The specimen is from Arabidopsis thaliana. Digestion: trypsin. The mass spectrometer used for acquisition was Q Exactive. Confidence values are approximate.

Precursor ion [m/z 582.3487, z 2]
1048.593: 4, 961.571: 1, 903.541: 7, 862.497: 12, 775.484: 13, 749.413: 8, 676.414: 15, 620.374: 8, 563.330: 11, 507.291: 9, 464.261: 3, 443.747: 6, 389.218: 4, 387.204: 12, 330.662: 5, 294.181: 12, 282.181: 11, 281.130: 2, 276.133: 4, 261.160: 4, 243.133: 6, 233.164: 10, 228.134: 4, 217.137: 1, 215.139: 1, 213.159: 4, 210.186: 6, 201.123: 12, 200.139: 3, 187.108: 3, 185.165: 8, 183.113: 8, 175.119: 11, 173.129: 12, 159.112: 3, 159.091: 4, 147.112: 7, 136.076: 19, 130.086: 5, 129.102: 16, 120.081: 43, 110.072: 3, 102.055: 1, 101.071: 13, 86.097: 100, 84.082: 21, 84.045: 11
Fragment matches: 86.097 (immonium L/I) | 120.081 (immonium F) | 676.414 (y6) | 101.071 (immonium Q) | 775.484 (y7) | 175.119 (y1) | 84.045 (immonium Q-NH3) | 563.330 (y5) | 233.164 (a2) | 185.165 (int(VL-CO)) | 903.541 (y8) | 276.133 (int(FQ)) | 213.159 (int(VL)) | 228.134 (int(QV)) | 261.160 (b2) | 389.218 (b3) | 464.261 (y4) | 200.139 (int(QV-CO))
Rank 1: LFQVLVAAFR [75%]; or IFQVIVAAFR [25%]